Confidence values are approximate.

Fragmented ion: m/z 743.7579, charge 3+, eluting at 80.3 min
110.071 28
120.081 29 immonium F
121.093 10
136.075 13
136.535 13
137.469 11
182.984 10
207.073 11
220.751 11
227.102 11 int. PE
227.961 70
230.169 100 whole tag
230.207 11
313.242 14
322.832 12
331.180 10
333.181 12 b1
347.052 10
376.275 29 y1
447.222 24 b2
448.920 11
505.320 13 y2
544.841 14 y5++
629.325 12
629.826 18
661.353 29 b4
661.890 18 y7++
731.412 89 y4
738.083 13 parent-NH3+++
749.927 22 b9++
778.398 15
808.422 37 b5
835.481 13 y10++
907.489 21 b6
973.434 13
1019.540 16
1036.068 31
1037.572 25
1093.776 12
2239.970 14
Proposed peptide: (+229.16)-CNLTFVFSK(+229.16)PEEK(+229.16)
Match confidence: 99%
Other contenders: -
PTMs: a TMT 6/10/11-plex tag on the N-terminus, a TMT 6/10/11-plex tag on K9 and a TMT 6/10/11-plex tag on K13 | Monoisotopic mass: 2228.2484 Da | Matched intensity: 54% | Cleavages seen: 10 of 12 | Protein's organism: Drosophila melanogaster | Observed mass: 2228.252 Da

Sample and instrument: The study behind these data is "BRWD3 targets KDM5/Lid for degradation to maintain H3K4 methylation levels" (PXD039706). Sample origin: Drosophila melanogaster. Sample conditions: material: embryos; time: 18-24 h after egg laying; extract: anti-HA immunoprecipitation; mixed conditions: BRWD3-HA IP and Oregon-R control IP, 3 replicates each. Cleavage enzyme: trypsin. The measurements used Orbitrap Fusion as the mass spectrometer and HCD for fragmentation.